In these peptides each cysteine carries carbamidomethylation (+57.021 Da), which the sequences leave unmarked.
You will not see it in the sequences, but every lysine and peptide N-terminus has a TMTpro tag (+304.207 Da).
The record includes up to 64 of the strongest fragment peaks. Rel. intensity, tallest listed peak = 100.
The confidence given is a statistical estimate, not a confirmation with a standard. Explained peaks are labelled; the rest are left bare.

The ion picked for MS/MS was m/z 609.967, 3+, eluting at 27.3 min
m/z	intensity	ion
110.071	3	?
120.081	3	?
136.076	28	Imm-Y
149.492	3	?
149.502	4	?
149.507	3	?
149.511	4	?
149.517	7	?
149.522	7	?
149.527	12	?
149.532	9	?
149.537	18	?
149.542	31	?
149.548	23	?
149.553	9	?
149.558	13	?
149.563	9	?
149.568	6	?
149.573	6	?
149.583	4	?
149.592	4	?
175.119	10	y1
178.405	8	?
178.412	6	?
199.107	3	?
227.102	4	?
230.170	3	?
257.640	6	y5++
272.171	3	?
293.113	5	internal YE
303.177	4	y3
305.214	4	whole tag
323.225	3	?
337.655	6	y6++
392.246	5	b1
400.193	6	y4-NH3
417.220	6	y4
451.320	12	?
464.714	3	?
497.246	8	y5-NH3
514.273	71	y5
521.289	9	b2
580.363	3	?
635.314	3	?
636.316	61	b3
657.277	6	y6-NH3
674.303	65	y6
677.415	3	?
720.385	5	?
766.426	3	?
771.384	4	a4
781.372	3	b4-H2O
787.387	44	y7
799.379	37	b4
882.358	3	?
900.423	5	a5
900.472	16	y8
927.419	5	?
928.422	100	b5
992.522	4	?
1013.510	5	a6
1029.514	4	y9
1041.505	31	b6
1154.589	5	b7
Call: SEDYELLCPNGAR (near certain, 99%)
Modified residues: only the fixed ones | Formula: C71[13C]7H123N19[15N]2O27S | Theoretical neutral mass: 1826.8794 Da | Bond coverage: 11 of 12 | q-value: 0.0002 | Source protein: Melanotransferrin (MELTF, P08582) | Protein positions: 596-608 | Order not fixed by the main ion series: G11-A12

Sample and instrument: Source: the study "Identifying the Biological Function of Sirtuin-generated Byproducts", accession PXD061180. Sample species: Homo sapiens. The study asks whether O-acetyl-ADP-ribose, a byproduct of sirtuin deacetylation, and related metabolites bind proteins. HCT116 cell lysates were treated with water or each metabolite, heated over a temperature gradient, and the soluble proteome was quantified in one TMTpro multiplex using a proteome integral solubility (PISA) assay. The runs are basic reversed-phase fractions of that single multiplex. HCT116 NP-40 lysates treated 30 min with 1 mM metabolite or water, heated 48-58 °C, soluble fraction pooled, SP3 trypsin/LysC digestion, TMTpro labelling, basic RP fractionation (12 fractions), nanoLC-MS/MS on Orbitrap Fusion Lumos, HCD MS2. Sample conditions: strain: HCT116; material: cell lysate; extract: soluble fraction after 48-58 °C heat gradient; multiplexed treatments: water control, O-acetyl-ADP-ribose, ADP-ribose, nicotinamide, NAD, AMP (1 mM each). The sample was digested using trypsin. Measured on Orbitrap Fusion Lumos (HCD).